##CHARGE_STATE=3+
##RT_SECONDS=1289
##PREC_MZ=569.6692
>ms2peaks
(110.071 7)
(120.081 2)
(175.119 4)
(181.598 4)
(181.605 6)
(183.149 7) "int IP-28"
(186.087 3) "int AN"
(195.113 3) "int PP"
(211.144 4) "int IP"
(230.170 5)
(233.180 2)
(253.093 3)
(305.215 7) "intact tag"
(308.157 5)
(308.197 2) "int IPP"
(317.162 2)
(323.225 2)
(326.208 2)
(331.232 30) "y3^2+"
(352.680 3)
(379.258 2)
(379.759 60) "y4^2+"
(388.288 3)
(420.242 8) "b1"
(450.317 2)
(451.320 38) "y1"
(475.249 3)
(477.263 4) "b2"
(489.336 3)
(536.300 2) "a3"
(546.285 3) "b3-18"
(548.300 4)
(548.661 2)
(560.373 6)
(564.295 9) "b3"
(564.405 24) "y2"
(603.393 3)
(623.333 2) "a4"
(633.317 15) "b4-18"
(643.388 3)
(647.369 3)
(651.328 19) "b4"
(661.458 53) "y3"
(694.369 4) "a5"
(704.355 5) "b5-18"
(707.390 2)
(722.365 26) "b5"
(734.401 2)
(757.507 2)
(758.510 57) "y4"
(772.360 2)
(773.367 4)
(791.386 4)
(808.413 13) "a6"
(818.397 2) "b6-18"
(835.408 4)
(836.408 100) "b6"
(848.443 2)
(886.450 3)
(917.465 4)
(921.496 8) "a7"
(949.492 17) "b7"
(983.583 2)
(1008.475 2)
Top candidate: (tmtpro)-N(deam)GSSANIPPLK(tmtpro) (confidence 99%)
Modified residues: a TMTpro tag on the N-terminus, deamidation on N1 and a TMTpro tag on K11
Molecular formula: C63[13C]14H129N15[15N]4O23
Error: -0.1 ppm
Explained intensity: 83%
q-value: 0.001
Protein: Clustered mitochondria protein homolog (Cluh, Q5SW19)
Taxon: Mus musculus
Observed mass: 1705.986 Da

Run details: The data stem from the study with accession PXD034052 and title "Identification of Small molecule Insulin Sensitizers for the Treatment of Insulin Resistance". The sample derives from Mus musculus. Cleavage enzyme: trypsin. Peptides were fragmented with HCD and the spectra were recorded on Orbitrap Eclipse.